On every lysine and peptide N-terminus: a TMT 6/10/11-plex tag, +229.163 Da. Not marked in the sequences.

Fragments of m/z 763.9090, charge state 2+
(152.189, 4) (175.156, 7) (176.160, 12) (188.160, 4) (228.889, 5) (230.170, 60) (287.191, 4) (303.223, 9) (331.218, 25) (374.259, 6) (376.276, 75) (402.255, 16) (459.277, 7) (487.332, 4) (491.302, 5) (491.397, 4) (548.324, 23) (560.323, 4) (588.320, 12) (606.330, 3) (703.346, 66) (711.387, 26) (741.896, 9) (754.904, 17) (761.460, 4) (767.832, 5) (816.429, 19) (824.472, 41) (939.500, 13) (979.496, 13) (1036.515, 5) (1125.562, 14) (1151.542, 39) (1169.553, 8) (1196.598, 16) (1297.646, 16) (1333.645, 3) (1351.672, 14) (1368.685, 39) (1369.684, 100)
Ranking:
1) TAGEDIYGDK - secure, 99%
Calculated mass: 1525.8030 Da; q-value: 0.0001; Precursor neutral mass: 1525.803 Da; Residues the ladder does not order: none
Marked peaks: 376.276 y1; 703.346 b5; 230.170 cleaved tag; 824.472 y5; 1151.542 b9; 711.387 y4; 331.218 b1; 548.324 y3; 816.429 b6; 754.904 p-H2O²⁺; 1196.598 y9; 402.255 b2; 1125.562 y8; 979.496 b7; 939.500 y6; 588.320 b4; 303.223 a1; 459.277 b3; 374.259 a2; 491.302 y2; 1036.515 b8; 560.323 a4

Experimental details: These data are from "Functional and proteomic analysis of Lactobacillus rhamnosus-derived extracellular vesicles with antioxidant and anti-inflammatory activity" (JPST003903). Sample origin: Lacticaseibacillus rhamnosus. The study compares the proteomes of naturally secreted extracellular vesicles (EVs) and artificially generated cell-derived vesicles (CDVs) from a water kefir isolate of Lactobacillus rhamnosus. The vesicle types were also compared in antioxidant and anti-inflammatory cell assays. Six samples were TMT 6-plex labelled and pooled into one LC-MS/MS run. Sample conditions: strain: BS-Pro-8 (KCTC 15876BP); material: bacterial vesicles (extracellular vesicles and cell-derived vesicles, pooled); method: TMT 6-plex, nano-LC C18, Orbitrap Exploris 480; tmt channels: extracellular vesicles and cell-derived vesicles. Digestion of the proteins employed trypsin. How were the ions fragmented? By HCD.